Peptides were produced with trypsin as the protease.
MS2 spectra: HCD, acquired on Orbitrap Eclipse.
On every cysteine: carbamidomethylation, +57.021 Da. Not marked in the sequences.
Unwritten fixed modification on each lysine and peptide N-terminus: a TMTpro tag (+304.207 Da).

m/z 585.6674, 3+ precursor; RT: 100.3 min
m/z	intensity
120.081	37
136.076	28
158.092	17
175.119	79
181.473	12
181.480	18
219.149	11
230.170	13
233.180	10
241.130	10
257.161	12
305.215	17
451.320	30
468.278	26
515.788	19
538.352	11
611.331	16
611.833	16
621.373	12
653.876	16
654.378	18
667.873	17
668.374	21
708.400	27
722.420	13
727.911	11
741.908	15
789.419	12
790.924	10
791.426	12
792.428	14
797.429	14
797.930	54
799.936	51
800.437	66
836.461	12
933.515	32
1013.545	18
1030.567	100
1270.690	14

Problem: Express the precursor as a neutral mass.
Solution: That works out to 1753.980 Da: (m/z − 1.00728) × 3.

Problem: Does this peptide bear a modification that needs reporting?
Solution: No, none.

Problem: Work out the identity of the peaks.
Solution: 120.081 -> imm(F), 136.076 -> imm(Y), 158.092 -> y1-NH3, 175.119 -> y1, 257.161 -> y2-NH3, 305.215 -> whole tag, 468.278 -> b1, 515.788 -> y9++, 611.331 -> b8++, 611.833 -> b8++ isotope, 621.373 -> y5, 667.873 -> b9++, 668.374 -> b9++ isotope, 708.400 -> b3-NH3, 722.420 -> y6, 836.461 -> y7, 933.515 -> y8, 1013.545 -> y9-NH3, 1030.567 -> y9, 1270.690 -> y11-NH3

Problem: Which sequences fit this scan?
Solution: YTRPPNTSLFVR
Match confidence: 99%
Lower-ranked matches: none close

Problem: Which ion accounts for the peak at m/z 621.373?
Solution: m/z 621.373 is assigned as y5, that is, the last 5 residues (SLFVR), charge 1+.